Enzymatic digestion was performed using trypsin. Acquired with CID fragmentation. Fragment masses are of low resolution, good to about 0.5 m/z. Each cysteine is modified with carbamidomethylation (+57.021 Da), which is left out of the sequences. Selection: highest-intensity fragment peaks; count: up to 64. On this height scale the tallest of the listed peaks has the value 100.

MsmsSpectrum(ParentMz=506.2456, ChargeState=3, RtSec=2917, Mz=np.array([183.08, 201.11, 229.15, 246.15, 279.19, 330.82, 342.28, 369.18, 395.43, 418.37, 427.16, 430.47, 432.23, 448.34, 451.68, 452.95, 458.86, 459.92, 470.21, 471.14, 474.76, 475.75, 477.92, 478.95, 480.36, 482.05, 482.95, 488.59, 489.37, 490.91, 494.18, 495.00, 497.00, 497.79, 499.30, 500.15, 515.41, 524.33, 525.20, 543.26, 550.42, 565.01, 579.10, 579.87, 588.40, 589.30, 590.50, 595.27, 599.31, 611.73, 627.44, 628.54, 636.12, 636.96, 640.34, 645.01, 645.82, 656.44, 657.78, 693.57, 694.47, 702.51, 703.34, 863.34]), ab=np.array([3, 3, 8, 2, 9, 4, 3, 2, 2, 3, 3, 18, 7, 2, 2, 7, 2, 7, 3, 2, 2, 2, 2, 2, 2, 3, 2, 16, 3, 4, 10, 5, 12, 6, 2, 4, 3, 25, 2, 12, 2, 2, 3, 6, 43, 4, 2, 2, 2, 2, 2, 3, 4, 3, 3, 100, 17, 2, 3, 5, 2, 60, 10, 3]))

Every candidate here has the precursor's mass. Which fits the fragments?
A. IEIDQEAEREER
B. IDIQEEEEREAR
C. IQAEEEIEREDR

IDIQEEEEREAR (B).

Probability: 99%
Fragment ions:
| m/z | ion |
|---|---|
| 201.11 | a2 |
| 342.28 | b3 |
| 395.43 | y6++ |
| 430.47 | y10+++ |
| 459.92 | y7++ |
| 470.21 | b4 |
| 494.18 | b8++ |
| 524.33 | y8++ |
| 588.40 | y9++ |
| 645.01 | y10++ |
| 702.51 | y11++ |